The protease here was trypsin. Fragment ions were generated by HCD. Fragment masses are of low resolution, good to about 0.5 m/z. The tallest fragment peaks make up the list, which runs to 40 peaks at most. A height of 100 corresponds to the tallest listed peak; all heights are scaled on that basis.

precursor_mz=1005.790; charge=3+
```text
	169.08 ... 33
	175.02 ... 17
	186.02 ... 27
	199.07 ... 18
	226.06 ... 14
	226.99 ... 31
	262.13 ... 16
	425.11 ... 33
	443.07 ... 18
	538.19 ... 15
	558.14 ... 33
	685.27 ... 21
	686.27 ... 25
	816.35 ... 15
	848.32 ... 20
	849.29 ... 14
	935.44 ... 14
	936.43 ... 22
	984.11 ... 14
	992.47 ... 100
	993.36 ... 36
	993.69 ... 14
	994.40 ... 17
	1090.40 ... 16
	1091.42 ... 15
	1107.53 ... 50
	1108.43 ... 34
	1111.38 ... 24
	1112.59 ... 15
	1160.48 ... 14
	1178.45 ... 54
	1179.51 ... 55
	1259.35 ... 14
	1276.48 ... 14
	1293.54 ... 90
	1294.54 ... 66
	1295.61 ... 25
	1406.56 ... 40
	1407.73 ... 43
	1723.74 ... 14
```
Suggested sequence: [+57.0215]-QPESEDKYGTTTSQLDADGSYFLYSR, 0.25 or QPE[+57.0215]SEDKYGTTTSQLDADGSYFLYSR, 0.10 or QPESE[+57.0215]DKYGTTTSQLDADGSYFLYSR, 0.05
Localization is not certain.
Observed mass: 3014.348 Da
Fragment ions (first sequence): 175.02 = y1 | 262.13 = y2 | 425.11 = y3 | 538.19 = y4 | 685.27 = y5 | 848.32 = y6 | 935.44 = y7 | 992.47 = y8 | 1107.53 = y9 | 1178.45 = y10 | 1406.56 = y12 | 1259.35 = y22^2 | 186.02 = b1 | 1090.40 = y9-NH3 | 1160.48 = y10-H2O | 1276.48 = b11-NH3 or y11-NH3 | 1293.54 = y11 or b11 | 849.29 = y6 13C | 993.36 = y8 13C | 1108.43 = y9 13C | 1407.73 = y12 13C